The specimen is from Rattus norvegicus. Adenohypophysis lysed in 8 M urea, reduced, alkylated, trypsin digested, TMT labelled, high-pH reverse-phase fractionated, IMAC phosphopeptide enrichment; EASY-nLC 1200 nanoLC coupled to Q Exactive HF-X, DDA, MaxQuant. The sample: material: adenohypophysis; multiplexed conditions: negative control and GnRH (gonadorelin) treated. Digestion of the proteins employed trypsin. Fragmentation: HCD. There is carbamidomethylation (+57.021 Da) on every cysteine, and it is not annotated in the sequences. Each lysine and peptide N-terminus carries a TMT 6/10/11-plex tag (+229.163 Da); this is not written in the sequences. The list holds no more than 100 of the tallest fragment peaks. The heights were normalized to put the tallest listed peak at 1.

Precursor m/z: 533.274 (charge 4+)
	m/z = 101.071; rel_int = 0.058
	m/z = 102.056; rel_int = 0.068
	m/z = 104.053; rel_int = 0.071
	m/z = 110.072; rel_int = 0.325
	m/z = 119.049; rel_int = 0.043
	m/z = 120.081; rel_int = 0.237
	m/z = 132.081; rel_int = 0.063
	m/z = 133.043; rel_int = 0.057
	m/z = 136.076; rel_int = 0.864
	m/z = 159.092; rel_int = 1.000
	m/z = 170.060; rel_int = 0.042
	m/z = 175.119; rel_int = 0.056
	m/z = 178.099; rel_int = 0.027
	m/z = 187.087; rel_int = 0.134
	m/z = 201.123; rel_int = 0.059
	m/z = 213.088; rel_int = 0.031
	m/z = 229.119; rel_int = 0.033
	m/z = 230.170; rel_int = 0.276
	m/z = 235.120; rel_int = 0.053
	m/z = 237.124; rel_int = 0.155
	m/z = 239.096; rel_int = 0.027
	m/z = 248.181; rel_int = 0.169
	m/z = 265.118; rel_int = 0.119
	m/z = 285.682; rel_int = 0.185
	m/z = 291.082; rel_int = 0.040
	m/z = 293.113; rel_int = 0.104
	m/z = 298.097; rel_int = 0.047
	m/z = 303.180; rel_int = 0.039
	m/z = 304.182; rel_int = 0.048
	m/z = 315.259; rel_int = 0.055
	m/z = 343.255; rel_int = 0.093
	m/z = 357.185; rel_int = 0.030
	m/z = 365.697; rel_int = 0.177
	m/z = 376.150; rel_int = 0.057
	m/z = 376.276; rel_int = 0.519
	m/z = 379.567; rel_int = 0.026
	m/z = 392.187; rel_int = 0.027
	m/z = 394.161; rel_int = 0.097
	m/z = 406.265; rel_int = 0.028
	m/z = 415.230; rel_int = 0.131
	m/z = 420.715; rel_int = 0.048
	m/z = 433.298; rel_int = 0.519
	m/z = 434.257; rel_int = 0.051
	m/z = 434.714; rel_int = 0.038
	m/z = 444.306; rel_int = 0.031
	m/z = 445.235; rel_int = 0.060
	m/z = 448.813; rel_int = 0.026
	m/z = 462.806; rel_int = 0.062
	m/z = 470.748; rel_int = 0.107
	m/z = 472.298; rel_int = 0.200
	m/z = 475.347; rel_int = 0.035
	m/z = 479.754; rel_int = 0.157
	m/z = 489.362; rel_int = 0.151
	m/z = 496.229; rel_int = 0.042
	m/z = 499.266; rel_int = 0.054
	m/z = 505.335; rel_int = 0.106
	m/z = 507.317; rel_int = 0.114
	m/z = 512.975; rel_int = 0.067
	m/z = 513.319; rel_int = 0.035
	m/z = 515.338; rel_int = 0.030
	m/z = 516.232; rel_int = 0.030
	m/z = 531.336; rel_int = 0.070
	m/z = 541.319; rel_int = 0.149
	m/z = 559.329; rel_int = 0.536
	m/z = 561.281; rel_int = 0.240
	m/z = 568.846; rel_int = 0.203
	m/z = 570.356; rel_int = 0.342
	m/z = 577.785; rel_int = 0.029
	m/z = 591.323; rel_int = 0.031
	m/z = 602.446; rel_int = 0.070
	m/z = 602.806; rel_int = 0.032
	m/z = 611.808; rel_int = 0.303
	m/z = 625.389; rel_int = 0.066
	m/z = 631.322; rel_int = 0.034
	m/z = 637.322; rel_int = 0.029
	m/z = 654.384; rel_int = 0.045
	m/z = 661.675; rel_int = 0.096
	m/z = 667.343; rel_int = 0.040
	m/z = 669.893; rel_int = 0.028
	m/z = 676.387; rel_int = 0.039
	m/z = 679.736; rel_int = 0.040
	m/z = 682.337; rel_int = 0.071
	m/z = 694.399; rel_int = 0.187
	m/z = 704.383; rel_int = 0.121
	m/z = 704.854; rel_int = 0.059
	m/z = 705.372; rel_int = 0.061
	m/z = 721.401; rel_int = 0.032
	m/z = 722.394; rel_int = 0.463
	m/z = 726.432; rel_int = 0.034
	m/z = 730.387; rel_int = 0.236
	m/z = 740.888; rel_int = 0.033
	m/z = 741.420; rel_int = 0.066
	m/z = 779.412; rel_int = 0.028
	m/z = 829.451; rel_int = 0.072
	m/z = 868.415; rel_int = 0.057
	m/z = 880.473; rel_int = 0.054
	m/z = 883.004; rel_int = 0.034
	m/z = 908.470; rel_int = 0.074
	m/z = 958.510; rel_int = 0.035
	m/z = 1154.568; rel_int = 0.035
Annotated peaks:
376.276 → y1
433.298 → y2
570.356 → y3
285.682 → y3^2+
730.387 → y4
365.697 → y4^2+
829.451 → y5
415.230 → y5^2+
479.754 → y6^2+
561.281 → y7^2+
611.808 → y8^2+
704.854 → y9^2+
343.255 → b1
472.298 → b2
559.329 → b3
722.394 → b4
908.470 → b5
357.185 → y4-NH3^2+
470.748 → y6-H2O^2+
602.806 → y8-H2O^2+
541.319 → b3-H2O
704.383 → b4-H2O
1154.568 → b7-H2O
315.259 → a1
444.306 → a2
531.336 → a3
694.399 → a4
880.473 → a5
201.123 → internal EV-CO
229.119 → internal EV
237.124 → internal TY-CO
265.118 → internal TY
293.113 → internal YE
298.097 → internal CH
376.150 → internal TYE-H2O
394.161 → internal TYE
102.056 → immonium E
110.072 → immonium H
133.043 → immonium C(cam)
136.076 → immonium Y
159.092 → immonium W
230.170 → tag ion
Top hit: IESYWTYEVCHGK (0.99)
Explained intensity: 71%; Source protein: Endoplasmic reticulum lectin (Erlec1, A6JQD3); Position in protein: 117-129; Organism: Rattus norvegicus; Stretches of unproven order: none